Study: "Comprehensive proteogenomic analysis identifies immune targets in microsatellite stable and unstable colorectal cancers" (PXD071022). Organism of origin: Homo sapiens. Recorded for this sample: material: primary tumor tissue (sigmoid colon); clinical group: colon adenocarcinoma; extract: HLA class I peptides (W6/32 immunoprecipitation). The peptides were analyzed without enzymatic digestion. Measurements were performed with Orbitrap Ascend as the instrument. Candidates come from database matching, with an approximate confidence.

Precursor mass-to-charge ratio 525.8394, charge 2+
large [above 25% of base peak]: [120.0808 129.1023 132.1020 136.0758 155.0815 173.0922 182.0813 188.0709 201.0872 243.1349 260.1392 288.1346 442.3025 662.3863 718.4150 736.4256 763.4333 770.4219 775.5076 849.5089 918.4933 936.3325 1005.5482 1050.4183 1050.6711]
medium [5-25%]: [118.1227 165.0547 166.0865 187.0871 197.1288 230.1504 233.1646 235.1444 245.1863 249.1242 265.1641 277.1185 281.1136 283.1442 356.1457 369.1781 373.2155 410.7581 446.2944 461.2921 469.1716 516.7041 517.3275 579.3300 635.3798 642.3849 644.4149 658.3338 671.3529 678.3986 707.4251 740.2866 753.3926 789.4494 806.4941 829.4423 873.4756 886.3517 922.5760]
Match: KFFGVKVLL
Confidence: 90%
Modified residues: none | Elemental formula: C54H87N11O10 | Backbone bonds with an ion: 6 of 8 | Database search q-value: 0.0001 | Species: Homo sapiens
Peak labels: y1 132.1020, y2 245.1863, y7 775.5076, y8 922.5760, b5 579.3300, b6 707.4251, b7 806.4941, precursor-NH3(2+) 517.3275, precursor 1050.6711, F immonium 120.0808
Probable co-eluting peptide: AELTKVFEI, 2+, precursor 525.30. Ions: b2 201.0872, y5 635.3798, b6 642.3849, y6 736.4256, b7 789.4494, y7 849.5089, b8 918.4933